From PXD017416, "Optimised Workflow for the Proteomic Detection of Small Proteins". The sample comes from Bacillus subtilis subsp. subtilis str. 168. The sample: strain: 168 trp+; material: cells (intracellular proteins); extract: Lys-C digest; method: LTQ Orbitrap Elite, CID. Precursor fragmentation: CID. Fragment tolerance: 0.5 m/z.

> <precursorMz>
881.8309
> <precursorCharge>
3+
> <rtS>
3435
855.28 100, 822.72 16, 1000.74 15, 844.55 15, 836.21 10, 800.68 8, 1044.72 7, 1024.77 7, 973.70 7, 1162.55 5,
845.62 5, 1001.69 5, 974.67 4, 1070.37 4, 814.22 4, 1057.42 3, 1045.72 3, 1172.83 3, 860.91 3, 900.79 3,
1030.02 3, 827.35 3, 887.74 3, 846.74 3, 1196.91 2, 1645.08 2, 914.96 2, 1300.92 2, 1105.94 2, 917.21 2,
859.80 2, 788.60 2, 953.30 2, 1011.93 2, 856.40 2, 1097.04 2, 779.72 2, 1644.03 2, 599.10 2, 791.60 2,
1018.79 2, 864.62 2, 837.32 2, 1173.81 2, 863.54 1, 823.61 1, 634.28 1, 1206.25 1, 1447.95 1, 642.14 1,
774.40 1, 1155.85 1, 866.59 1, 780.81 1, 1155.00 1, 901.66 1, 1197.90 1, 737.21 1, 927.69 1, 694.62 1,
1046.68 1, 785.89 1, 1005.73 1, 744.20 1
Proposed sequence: IVRGGGTFVLPVFQQAEPLSLLSSK (99%)
PTMs: none; Calculated monoisotopic mass: 2642.4796 Da; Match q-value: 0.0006; Species: Bacillus subtilis; Precursor neutral mass: 2642.471 Da
Peak assignments:
m/z 800.68: b(15)^2+
m/z 822.72: y(15)^2+
m/z 836.21: b(16)^2+
m/z 844.55: y(8)
m/z 845.62: y(8) isotope
m/z 887.74: b(9)
m/z 900.79: b(17)^2+
m/z 973.70: y(9)
m/z 974.67: y(9) isotope
m/z 1000.74: b(10)
m/z 1001.69: b(10) isotope
m/z 1044.72: y(10)
m/z 1045.72: y(10) isotope
m/z 1105.94: b(21)^2+
m/z 1162.55: b(22)^2+
m/z 1172.83: y(11)
m/z 1173.81: y(11) isotope
m/z 1196.91: b(12)
m/z 1197.90: b(12) isotope
m/z 1300.92: y(12)